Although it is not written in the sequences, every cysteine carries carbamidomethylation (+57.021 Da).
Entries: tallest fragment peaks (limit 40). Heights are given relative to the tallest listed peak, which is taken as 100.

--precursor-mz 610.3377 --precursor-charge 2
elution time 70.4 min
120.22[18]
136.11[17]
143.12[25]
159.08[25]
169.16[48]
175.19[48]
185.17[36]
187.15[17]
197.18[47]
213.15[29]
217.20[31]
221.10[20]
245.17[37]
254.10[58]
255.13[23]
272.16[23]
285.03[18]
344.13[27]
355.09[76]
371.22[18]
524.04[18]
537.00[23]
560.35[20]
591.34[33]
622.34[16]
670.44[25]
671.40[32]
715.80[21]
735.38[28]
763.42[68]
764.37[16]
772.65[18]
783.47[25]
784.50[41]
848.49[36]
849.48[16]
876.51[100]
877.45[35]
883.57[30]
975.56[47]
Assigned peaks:
876.51 y8
763.42 y7
175.19 y1
975.56 y9
245.17 b2
877.45 y8 isotope
591.34 y5
217.20 a2
344.13 b3
537.00 y10++
764.37 y7 isotope
Interpretation: FPVIGDTLTTR (high, 99%)
Chemical formula: C55H90N14O17
Calculated mass: 1218.6608 Da
Backbone bonds with an ion: 6 of 10
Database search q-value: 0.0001
Source protein: P40 protein (MSMEG_0261, A0QP38)
Location: 100-110
Observed mass: 1218.661 Da
Stretches of unproven order: G5-D6, T7-T10

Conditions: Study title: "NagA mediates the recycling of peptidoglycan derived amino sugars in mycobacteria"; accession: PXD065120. Taxonomy: Mycolicibacterium smegmatis. The protease here was trypsin. Acquired on Orbitrap Fusion. Expect fragment mass errors of up to 0.5 m/z.